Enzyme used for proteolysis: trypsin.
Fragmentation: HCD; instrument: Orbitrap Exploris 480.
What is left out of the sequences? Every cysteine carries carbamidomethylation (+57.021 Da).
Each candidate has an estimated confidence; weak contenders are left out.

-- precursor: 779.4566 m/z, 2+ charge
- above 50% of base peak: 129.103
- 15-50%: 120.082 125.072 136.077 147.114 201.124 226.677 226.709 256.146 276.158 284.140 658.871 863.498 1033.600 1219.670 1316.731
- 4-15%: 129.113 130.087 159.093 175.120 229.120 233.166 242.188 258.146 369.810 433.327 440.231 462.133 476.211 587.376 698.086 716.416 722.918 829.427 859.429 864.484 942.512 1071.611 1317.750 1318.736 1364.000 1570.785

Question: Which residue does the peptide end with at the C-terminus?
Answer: It is lysine (K).

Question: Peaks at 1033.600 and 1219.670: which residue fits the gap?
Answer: Here the gap is 186.070, a match for tryptophan (W) with its residue mass of 186.079.

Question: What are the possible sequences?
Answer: LKPWGLFEVLVEK, secure

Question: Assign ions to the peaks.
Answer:
imm. F	120.08
y1-H2O	129.10
y1-NH3	130.09
y1	147.11
imm. W	159.09
b2	242.19
y2-H2O	258.15
y2	276.16
y5	587.38
y11²⁺	658.87
y6	716.42
y12²⁺	722.92
y7	863.50
y9	1033.60
y10	1219.67
y11	1316.73

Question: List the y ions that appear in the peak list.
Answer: y1, y2, y5, y6, y7, y9, y10, y11 and y12.